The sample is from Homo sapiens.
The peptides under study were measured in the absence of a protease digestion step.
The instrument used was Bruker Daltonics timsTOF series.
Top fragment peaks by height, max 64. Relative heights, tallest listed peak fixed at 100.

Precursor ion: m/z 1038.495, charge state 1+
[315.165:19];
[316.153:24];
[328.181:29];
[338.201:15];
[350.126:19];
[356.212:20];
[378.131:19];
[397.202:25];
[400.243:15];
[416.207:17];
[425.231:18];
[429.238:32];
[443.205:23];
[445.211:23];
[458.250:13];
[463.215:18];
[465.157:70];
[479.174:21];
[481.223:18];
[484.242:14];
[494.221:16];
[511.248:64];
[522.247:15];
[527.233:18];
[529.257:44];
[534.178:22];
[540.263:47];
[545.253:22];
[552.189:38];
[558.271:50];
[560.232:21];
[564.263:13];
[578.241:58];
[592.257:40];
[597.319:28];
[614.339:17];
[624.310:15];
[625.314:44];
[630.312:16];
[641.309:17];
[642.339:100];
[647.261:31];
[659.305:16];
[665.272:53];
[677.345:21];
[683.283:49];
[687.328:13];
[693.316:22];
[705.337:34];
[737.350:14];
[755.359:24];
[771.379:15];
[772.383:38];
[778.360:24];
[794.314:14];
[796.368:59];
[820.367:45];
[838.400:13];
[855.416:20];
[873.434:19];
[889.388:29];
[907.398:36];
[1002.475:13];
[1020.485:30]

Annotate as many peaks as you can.
int(SDFD) at 465.157; y7 at 796.368; y5-H2O at 578.241; y6-H2O at 665.272; b5 at 558.271; y6 at 683.283; b5-H2O at 540.263; b7 at 820.367; b8 at 907.398; b6 at 705.337; precursor-H2O at 1020.485; b8-H2O at 889.388; y3-H2O at 316.153; y7-H2O at 778.360; a6 at 677.345; b3 at 356.212; int(DFD) at 378.131; int(SDF) at 350.126; y4 at 481.223; y4-H2O at 463.215; b4-H2O at 425.231; b6-H2O at 687.328

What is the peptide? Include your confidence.
EIISDFDSL (high)
Likely also present: DVISNIETF (1+), giving b3 at 328.181; b5 at 529.257; b6 at 642.339; b7 at 771.379